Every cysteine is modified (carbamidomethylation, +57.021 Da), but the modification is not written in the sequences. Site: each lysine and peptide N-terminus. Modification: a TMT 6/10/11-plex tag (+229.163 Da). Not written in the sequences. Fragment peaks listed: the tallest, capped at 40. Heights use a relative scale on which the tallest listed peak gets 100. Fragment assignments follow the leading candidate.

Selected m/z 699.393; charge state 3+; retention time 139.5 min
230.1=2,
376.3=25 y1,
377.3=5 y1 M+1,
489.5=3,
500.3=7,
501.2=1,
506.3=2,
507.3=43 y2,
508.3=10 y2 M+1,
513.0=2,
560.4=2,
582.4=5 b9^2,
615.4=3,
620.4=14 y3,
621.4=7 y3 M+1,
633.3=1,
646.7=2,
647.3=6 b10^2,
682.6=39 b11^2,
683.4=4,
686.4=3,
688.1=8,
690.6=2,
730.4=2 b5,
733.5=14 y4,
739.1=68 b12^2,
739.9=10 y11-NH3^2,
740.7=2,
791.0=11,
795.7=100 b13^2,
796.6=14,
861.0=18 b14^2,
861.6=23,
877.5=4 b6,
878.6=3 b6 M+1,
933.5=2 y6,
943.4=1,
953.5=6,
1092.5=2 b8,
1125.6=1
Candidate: AMLGQFSQAEALLMK
Certainty: near certain, 99%
Alternative assignments: none found
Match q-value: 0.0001
Order not shown by the fragments: A1-Q5, S7-Q8

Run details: The specimen is from Homo sapiens. The proteins had been digested by trypsin. Setup: Orbitrap Fusion Lumos, CID. Fragment m/z values are accurate only to about 0.5.